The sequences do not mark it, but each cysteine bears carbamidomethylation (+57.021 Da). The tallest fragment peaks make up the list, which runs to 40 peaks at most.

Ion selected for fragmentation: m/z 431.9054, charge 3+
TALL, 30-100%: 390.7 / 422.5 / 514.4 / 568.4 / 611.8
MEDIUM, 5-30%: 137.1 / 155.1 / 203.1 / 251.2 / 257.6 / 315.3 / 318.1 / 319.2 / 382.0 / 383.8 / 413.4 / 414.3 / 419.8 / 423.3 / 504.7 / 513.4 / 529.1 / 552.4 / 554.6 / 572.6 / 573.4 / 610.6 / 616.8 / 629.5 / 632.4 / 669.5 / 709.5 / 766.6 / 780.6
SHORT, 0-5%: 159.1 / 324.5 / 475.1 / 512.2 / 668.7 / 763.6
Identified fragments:
155.1 y1 +K(+8.01)
318.1 y2 +Y
514.4 y4 +PV
629.5 y5 +D
315.3 y5 2+
568.4 y9 2+
611.8 y10 2+ +S
159.1 b2 +AS
552.4 b5 +K(+8.01)EQ
780.6 b7 +LD
390.7 b7 2+
382.0 b7-H2O 2+
Best hit: ASK(+8.01)EQLDPVYK(+8.01) (confidence 99%)
Monoisotopic mass: 1292.6947 Da; Explained intensity: 36%; Backbone bonds with an ion: 7 of 10; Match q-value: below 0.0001; Order not shown by the fragments: K3-Q5, P8-V9

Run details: The biological material was derived from Staphylococcus aureus subsp. aureus str. Newman. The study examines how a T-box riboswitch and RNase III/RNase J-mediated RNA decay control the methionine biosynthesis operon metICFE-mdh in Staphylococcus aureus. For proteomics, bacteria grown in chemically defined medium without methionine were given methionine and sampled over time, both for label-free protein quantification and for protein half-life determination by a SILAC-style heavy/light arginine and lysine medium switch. Sample conditions: strain: Newman; material: cells; medium: chemically defined medium without methionine; treatment: methionine addition after methionine deprivation; dose: 10 mM methionine. Digested with trypsin. Low-resolution MS/MS; allow 0.5 m/z on fragment masses.